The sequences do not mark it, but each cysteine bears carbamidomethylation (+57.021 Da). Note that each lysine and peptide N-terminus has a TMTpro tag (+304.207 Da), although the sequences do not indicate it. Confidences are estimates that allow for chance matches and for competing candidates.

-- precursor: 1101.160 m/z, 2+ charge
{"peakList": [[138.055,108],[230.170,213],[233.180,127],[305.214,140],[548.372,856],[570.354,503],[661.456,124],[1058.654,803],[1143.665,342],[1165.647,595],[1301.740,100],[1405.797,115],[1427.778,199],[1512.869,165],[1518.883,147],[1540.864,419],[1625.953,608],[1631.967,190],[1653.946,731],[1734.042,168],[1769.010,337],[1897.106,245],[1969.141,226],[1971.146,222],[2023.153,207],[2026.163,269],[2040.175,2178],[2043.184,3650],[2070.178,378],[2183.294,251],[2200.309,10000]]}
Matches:
1) YKQDVYLLPK, carrying a sodium ion in place of a proton (+21.982 Da) at an undetermined site - toss-up
Precursor neutral mass: 2200.305 Da
Ions assigned: 548.372 is y(2), 1653.946 is b(8), 1625.953 is a(8), 1165.647 is b(4), 1540.864 is b(7), 1427.778 is b(6), 1734.042 is y(9), 1512.869 is a(7), 305.214 is tag ion, 661.456 is y(3), 1301.740 is y(8)

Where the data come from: The biological source of the sample is Rattus norvegicus. Experimental condition: material: hippocampus; time: aged (70 weeks old at start); tmt mix: ethanol gavage and water gavage rats; fraction: 5. Digestion protease: trypsin. The instrument was Q Exactive HF.